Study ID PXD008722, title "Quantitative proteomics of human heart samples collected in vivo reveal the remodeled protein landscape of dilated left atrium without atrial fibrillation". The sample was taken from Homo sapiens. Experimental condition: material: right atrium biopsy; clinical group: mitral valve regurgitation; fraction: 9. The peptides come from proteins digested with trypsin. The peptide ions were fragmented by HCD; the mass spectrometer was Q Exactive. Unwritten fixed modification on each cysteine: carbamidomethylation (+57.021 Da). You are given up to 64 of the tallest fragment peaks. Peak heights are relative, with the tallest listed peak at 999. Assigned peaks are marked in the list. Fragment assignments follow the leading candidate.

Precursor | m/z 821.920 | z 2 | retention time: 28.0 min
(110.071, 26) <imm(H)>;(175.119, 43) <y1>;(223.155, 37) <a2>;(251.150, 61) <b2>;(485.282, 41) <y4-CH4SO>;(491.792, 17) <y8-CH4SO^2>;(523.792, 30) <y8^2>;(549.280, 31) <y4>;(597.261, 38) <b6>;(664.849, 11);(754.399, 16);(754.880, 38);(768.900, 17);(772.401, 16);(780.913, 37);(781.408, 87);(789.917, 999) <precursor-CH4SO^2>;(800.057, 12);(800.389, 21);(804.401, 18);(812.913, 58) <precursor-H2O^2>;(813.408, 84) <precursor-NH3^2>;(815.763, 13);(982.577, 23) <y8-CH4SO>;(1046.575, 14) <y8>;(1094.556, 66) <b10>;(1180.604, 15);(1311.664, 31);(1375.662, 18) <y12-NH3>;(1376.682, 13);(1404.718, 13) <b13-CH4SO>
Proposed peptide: HLSSGDLLRDNM[+15.9949]LR - fairly confident, 90%
Chemical formula: C67H115N23O23S
Explained intensity: 82%
Cleavages seen: 4 of 13
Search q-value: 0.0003
From protein: GTP:AMP phosphotransferase AK3, mitochondrial (AK3, Q9UIJ7)
Residues: 35-48
Organism: Homo sapiens